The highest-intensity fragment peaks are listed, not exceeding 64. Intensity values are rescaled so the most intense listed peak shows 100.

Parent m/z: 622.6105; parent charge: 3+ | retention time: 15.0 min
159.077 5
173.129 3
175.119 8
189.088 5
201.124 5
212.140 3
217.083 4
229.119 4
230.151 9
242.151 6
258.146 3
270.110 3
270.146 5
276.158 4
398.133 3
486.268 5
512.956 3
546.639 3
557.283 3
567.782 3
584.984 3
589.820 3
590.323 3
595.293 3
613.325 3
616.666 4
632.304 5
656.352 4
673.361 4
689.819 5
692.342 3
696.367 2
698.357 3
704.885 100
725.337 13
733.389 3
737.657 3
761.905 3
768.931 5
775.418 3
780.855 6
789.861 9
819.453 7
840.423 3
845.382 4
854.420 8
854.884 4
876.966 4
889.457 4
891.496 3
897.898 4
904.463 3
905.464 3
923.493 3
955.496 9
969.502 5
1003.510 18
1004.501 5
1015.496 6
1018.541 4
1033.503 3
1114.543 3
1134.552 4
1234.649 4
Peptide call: ASEEADETEEKELEEK
Reliability: 99%
Could also be: nothing close
Modified residues: none | Elemental formula: C75H120N18O37 | Error: +1.9 ppm | Explained intensity: 22% | Bond coverage: 11 of 15
Annotated peaks:
159.077	b2
258.146	y2-H2O
270.110	b3-H2O
276.158	y2
567.782	y9^2
632.304	y10^2
689.819	y11^2
725.337	y12^2
775.418	y6
780.855	y13-H2O^2
789.861	y13^2
845.382	y14-H2O^2
897.898	y15^2
904.463	y7
905.464	y7 13C
1015.496	y8-H2O
1033.503	y8
1134.552	y9

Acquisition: In terms of species, the sample is from Arabidopsis thaliana. Sample conditions: material: whole seedlings; time: 11 days old. The digest was prepared with trypsin. Acquired on Orbitrap Fusion Lumos with HCD.